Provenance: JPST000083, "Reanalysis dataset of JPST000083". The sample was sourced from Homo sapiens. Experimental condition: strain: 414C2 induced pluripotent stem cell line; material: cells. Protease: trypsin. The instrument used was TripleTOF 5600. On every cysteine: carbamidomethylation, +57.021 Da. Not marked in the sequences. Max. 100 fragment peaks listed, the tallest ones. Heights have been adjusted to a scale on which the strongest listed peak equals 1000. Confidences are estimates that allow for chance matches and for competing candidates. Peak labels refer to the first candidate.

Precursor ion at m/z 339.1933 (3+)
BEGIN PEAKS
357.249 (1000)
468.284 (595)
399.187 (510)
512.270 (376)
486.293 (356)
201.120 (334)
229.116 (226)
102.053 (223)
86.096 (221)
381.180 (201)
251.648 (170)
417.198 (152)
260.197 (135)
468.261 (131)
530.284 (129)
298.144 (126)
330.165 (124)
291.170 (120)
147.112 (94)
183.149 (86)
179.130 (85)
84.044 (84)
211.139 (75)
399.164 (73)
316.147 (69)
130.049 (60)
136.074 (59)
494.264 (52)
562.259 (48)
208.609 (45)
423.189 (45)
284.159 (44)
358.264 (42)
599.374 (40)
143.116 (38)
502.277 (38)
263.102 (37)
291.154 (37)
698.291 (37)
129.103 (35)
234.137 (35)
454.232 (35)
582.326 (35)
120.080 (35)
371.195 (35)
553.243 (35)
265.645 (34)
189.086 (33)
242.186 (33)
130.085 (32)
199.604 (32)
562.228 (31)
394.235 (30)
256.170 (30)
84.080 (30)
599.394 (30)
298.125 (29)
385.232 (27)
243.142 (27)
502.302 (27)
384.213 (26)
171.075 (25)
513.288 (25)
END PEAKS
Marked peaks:
147.112: y1
260.197: y2
357.249: y3
179.130: y3++
486.293: y4
599.374: y5
394.235: y7++
229.116: b2
316.147: b3
417.198: b4
530.284: b5
129.103: y1-H2O
130.085: y1-NH3
242.186: y2-H2O
468.284: y4-H2O
385.232: y7-H2O++
298.144: b3-H2O
399.187: b4-H2O
512.270: b5-H2O
201.120: a2
171.075: int ST-H2O
189.086: int ST
84.044: immonium E-H2O
84.080: immonium K-NH3
86.096: immonium L/I
102.053: immonium E
Match: DLSTIEPLK
Posterior probability: 65%
Not ruled out: DISTLEPLK (35%)